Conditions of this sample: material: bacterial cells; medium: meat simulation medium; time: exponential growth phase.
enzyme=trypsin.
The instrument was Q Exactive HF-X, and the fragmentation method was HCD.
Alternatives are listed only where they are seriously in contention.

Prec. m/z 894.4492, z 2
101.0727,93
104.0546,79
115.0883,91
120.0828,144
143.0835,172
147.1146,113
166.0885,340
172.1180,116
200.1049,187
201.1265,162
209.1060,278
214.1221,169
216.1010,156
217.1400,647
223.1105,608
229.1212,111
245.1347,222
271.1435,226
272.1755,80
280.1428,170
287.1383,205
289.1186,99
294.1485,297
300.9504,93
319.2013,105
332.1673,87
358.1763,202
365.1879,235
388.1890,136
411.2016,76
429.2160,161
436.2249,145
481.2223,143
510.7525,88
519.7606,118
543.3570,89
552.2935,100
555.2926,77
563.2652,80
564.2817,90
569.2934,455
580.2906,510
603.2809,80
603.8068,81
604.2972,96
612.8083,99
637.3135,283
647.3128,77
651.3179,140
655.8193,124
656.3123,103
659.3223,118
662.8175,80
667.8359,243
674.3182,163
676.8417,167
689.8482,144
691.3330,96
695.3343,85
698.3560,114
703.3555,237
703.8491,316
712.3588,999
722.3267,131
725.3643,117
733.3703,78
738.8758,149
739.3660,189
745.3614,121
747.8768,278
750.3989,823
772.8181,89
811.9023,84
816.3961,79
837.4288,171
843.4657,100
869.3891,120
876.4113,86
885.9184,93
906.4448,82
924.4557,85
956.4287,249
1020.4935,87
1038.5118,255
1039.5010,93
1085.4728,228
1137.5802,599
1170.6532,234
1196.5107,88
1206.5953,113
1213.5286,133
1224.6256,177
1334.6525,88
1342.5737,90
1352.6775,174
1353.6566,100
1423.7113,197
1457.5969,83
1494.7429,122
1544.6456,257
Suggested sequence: AHASNVGISSNVSQAAAGF (prob. 99%)
PTMs: none | Explained intensity: 68% | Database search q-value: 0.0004 | Source protein: Phosphoglycerate kinase (pgk, A0A9Q3SV66) | Position in protein: 162-180 | Termini: one end was not made by the enzyme | Order taken from the database: A1-H2, S4-N5
Matched peaks: immonium Q 101.0727, int(AA-CO) 115.0883, immonium F 120.0828, int(AA) 143.0835, y1 166.0885, int(QA) 200.1049, int(IS) 201.1265, b2 209.1060, int(NV) 214.1221, int(SQ) 216.1010, y2 223.1105, int(NVG) 271.1435, b3 280.1428, int(SQA) 287.1383, int(SSN) 289.1186, y3 294.1485, int(SNVG) 358.1763, y4 365.1879, int(SSNV) 388.1890, int(NVSQ) 429.2160, y5 436.2249, b5 481.2223, b11-H2O^2 510.7525, b11^2 519.7606, a6 552.2935, b6-NH3 563.2652, y6 564.2817, b12^2 569.2934, b6 580.2906, b13-H2O^2 603.8068, b13-NH3^2 604.2972, b13^2 612.8083, b7 637.3135, y7 651.3179, b14-H2O^2 667.8359, b14^2 676.8417, b15-H2O^2 703.3555, b15-NH3^2 703.8491, b15^2 712.3588, b8-NH3 733.3703, b16-H2O^2 738.8758, b16-NH3^2 739.3660, b16^2 747.8768, b8 750.3989, b18^2 811.9023, b9 837.4288, b10-H2O 906.4448, b10 924.4557, b11-H2O 1020.4935, b11 1038.5118, b12 1137.5802, b13-H2O 1206.5953, b14-H2O 1334.6525, b14 1352.6775, b15 1423.7113, b16 1494.7429